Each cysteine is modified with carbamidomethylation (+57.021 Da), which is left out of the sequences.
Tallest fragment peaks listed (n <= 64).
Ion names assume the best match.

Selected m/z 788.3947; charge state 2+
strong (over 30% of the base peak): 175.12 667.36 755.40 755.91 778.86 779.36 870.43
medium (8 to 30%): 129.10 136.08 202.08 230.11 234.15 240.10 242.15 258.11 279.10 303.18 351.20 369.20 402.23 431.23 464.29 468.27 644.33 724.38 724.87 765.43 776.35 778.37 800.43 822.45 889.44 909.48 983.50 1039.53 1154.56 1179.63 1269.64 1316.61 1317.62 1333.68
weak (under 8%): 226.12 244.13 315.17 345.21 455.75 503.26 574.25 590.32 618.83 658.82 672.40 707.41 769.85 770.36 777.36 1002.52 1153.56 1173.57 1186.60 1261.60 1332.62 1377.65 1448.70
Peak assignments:
175.12 y1+ +R
303.18 y2+ +Q
503.26 y4+ +AE
776.35 y7+ +SAD
889.44 y8+ +I
1002.52 y9+ +L
1261.60 y12+ +GSD
315.17 b3+ +KAD
574.25 b6+ +GSD
800.43 b8+ +LI
870.43 b9-NH3+
Candidate peptides:
- KADGSDLISADAEQR, probability 98%
Modifications: none | Elemental formula: C63H106N20O27 | Theoretical neutral mass: 1574.7536 Da | Precursor mass error: +13.5 ppm | Intensity explained: 18% | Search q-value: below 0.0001 | Measured neutral mass: 1574.775 Da

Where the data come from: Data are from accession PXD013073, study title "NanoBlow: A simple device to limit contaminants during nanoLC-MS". The specimen is from Mus musculus. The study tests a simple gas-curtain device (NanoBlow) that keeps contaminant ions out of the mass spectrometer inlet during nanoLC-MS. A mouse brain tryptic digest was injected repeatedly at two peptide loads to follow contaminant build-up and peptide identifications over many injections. Recorded for this sample: material: brain tryptic digest; dose: 100 ng peptide injected. The enzyme used for digestion was trypsin. Fragment spectra were generated by HCD and measured on Q Exactive.